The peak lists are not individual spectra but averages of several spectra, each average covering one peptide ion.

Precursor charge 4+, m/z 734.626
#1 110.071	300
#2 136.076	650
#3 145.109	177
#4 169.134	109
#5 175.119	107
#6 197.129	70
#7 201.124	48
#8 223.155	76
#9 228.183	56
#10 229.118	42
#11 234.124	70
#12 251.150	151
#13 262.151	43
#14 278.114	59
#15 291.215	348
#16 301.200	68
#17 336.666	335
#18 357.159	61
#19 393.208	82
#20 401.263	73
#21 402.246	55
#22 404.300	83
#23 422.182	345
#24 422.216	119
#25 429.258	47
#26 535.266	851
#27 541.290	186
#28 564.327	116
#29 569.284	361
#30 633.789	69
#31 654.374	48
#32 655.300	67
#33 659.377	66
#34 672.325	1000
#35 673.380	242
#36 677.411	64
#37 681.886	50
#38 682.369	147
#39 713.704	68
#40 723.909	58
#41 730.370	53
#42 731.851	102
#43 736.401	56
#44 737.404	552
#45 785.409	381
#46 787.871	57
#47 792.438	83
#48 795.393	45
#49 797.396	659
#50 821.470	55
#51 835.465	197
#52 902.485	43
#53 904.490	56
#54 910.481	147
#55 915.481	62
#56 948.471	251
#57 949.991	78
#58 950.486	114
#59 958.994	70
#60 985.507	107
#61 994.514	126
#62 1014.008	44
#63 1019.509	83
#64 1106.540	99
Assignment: [iTRAQ4plex]-YNFLDIYK[iTRAQ4plex]QPVC[Carbamidomethyl]SAYLHLC[Carbamidomethyl]SR (prob. 0.99)
Chemical formula: C128[13C]6H203N33[15N]2O35S2 | Calculated monoisotopic mass: 2934.4764 Da | Intensity explained: 87% | Bonds covered: 17 of 20 | Source protein: High molecular weight rhoptry protein 2 (RhopH2, C0H571) | Organism: Plasmodium falciparum
Marked peaks:
#1 110.071	300 imm(H)
#2 136.076	650 imm(Y)
#3 145.109	177 cleaved tag
#4 169.134	109 PV-CO internal
#5 175.119	107 y1
#6 197.129	70 PV internal
#7 201.124	48 LD-CO internal
#8 223.155	76 LH-CO internal
#9 228.183	56 n/a
#10 229.118	42 LD internal
#11 234.124	70 n/a
#12 251.150	151 LH internal
#13 262.151	43 y2
#14 278.114	59 n/a
#15 291.215	348 n/a
#16 301.200	68 n/a
#17 336.666	335 y5++
#18 357.159	61 PVC[Carbamidomethyl] internal
#19 393.208	82 y6++
#20 401.263	73 K[iTRAQ4plex]Q internal
#21 402.246	55 n/a
#22 404.300	83 n/a
#23 422.182	345 y3
#24 422.216	119 b2
#25 429.258	47 n/a
#26 535.266	851 y4
#27 541.290	186 a3
#28 564.327	116 YK[iTRAQ4plex]Q internal
#29 569.284	361 b3
#30 633.789	69 y10++
#31 654.374	48 a4
#32 655.300	67 y5-NH3
#33 659.377	66 n/a
#34 672.325	1000 y5
#35 673.380	242 b8++
#36 677.411	64 IYK[iTRAQ4plex]Q internal
#37 681.886	50 n/a
#38 682.369	147 b4
#39 713.704	68 y16+++
#40 723.909	58 n/a
#41 730.370	53 parent-NH3++++
#42 731.851	102 y12++
#43 736.401	56 n/a
#44 737.404	552 b9++
#45 785.409	381 y6
#46 787.871	57 n/a
#47 792.438	83 n/a
#48 795.393	45 n/a
#49 797.396	659 b5
#50 821.470	55 n/a
#51 835.465	197 b11++
#52 902.485	43 n/a
#53 904.490	56 n/a
#54 910.481	147 b6
#55 915.481	62 b12++
#56 948.471	251 y7
#57 949.991	78 b13-H2O++
#58 950.486	114 b13-NH3++
#59 958.994	70 b13++
#60 985.507	107 b14-H2O++
#61 994.514	126 b14++
#62 1014.008	44 n/a
#63 1019.509	83 y8
#64 1106.540	99 y9

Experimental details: The origin of the sample is Plasmodium falciparum. Precursors were fragmented using HCD.